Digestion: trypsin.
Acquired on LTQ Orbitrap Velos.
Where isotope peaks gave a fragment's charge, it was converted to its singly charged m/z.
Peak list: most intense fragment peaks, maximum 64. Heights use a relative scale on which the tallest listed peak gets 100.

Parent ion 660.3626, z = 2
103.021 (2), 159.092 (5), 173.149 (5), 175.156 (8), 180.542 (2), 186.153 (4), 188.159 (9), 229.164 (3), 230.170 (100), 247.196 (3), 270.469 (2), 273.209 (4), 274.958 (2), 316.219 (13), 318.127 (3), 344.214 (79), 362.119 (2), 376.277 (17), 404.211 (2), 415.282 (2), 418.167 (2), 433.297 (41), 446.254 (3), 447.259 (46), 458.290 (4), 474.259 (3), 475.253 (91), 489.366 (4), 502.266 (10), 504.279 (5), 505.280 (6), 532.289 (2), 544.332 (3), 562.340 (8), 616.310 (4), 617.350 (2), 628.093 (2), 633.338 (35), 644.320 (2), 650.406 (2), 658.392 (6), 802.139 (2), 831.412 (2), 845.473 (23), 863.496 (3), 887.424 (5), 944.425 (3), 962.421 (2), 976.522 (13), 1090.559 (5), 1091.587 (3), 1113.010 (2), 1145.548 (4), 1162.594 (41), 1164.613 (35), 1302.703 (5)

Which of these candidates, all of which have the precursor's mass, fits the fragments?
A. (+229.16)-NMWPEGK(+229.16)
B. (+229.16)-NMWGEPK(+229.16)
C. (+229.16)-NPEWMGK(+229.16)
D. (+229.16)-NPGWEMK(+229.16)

It's A: (+229.16)-NMWPEGK(+229.16). Ion types: b and y; matched: 8 for A, 5 for B, 5 for C and 3 for D.

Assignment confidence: 90%
Fragment assignments: W immonium 159.092, tag ion 230.170, a1 316.219, int MW 318.127, b1 344.214, y1 376.277, y2 433.297, a2 447.259, b2 475.253, y3-H2O 544.332, y3 562.340, a3 633.338, y5 845.473, b5 887.424, y6 976.522